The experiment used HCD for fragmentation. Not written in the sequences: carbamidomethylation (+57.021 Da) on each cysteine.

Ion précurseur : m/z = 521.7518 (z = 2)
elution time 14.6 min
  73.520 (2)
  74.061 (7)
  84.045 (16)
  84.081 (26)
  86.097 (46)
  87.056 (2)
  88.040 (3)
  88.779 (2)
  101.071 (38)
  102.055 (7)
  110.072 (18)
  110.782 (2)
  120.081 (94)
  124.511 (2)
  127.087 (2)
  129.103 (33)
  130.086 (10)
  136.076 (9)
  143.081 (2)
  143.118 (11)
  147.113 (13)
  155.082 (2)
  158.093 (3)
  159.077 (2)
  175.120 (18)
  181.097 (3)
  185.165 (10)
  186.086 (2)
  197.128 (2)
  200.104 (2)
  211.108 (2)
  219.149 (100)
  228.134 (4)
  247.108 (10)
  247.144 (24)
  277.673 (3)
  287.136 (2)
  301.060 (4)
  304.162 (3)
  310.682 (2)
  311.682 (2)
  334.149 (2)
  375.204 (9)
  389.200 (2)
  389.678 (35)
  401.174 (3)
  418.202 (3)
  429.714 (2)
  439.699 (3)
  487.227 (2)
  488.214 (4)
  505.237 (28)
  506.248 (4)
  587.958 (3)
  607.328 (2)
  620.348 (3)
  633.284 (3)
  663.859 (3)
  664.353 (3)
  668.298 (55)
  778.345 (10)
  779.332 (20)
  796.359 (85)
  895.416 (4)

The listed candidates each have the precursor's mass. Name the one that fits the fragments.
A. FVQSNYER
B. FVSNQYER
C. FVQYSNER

FVQYSNER (C). The b and y ions that match come to 7 for A, 5 for B and 9 for C.

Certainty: very strong
Assignments: 84.045 is imm(E-H2O); 87.056 is imm(N); 101.071 is imm(Q); 102.055 is imm(E); 120.081 is imm(F); 136.076 is imm(Y); 158.093 is y1-NH3; 175.120 is y1; 219.149 is a2; 228.134 is internal-VQ; 247.144 is b2; 287.136 is y2-NH3; 304.162 is y2; 375.204 is b3; 389.678 is y6-H2O++; 401.174 is y3-NH3; 418.202 is y3; 439.699 is y7-NH3++; 487.227 is y4-H2O; 488.214 is y4-NH3; 505.237 is y4; 668.298 is y5; 778.345 is y6-H2O; 779.332 is y6-NH3; 796.359 is y6; 895.416 is y7